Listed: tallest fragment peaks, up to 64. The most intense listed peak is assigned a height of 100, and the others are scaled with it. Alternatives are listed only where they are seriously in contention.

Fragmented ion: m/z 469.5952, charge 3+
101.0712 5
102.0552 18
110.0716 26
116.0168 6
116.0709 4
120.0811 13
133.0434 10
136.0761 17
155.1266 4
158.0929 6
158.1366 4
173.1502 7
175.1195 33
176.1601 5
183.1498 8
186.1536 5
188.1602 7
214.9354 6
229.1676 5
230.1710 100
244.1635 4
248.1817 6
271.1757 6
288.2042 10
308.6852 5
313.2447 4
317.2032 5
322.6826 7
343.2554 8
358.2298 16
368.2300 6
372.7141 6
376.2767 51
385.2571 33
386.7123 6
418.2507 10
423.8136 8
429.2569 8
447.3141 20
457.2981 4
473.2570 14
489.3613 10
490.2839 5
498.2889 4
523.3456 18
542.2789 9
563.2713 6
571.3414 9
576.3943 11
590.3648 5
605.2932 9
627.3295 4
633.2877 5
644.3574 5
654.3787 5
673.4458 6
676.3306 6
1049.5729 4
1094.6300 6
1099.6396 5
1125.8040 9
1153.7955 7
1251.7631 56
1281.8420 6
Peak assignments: 101.0712 [Imm-Q]; 133.0434 [Imm-C(cam)]; 230.1710 [whole tag]; 358.2298 [b1]; 376.2767 [y1]; 473.2570 [b2]; 489.3613 [y2]; 576.3943 [y3]; 605.2932 [a3]; 633.2877 [b3]; 673.4458 [y4]
Sequences that fit:
1. (tmt)-QDC(cam)TPSLK(tmt), probability 99%
Modifications: a TMT 6/10/11-plex tag on the N-terminus, carbamidomethylation on C3 and a TMT 6/10/11-plex tag on K8
Elemental formula: C54[13C]8H105N13[15N]2O19S
Calculated monoisotopic mass: 1405.7641 Da
Precursor error: -0.2 ppm
Cleavages seen: 7 of 7
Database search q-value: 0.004
Organism: Homo sapiens
Measured neutral mass: 1405.764 Da
Order not fixed by the main ion series: none

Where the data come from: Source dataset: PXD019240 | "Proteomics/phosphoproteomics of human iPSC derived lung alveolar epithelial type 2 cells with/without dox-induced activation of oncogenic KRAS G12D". The sample was obtained from Homo sapiens. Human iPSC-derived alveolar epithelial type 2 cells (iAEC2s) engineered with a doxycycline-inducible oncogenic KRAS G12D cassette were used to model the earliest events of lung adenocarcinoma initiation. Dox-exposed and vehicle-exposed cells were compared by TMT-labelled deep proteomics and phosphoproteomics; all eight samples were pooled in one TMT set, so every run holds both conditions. Sample conditions: strain: iPSC line with NKX2-1 GFP and SFTPC tdTomato reporters; material: iPSC-derived alveolar epithelial type 2 cells; genotype: doxycycline-inducible KRAS G12D in AAVS1; extract: whole proteome; tmt mix: doxycycline vs vehicle. The proteins had been digested by trypsin. Instrument used: Q Exactive HF-X. The peak lists were processed by MaxQuant, which moves fragments of known charge to their 1+ m/z.